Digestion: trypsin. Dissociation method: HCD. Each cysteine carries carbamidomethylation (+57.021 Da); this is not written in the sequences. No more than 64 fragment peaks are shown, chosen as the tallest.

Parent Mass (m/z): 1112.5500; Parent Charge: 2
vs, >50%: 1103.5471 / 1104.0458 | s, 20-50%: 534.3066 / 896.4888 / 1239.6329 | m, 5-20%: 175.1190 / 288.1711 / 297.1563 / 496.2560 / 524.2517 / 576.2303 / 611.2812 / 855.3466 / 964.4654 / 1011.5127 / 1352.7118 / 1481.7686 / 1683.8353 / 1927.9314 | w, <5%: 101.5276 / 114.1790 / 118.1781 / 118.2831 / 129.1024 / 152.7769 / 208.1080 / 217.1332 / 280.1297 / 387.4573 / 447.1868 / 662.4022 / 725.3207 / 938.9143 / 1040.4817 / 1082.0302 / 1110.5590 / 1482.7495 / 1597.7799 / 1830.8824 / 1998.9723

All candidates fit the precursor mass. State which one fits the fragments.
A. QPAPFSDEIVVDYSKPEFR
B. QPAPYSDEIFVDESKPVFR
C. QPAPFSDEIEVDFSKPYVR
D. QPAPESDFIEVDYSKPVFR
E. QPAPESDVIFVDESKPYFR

C
Matched b and y ion counts: 10 for A, 6 for B, 14 for C, 11 for D and 7 for E.

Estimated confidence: 99%
Ions assigned:
- y1, 175.1190
- b2-H2O, 208.1080
- b3-NH3, 280.1297
- b3, 297.1563
- PFSD internal, 447.1868
- b5-NH3, 524.2517
- y4, 534.3066
- PFSDE internal, 576.2303
- b6-NH3, 611.2812
- y5, 662.4022
- b7-H2O, 725.3207
- b8-NH3, 855.3466
- y7, 896.4888
- y16++, 964.4654
- y8, 1011.5127
- precursor-H2O++, 1103.5471
- precursor-NH3++, 1104.0458
- y10, 1239.6329
- y11, 1352.7118
- y12, 1481.7686
- y14, 1683.8353
- y15, 1830.8824
- y16, 1927.9314
- y17, 1998.9723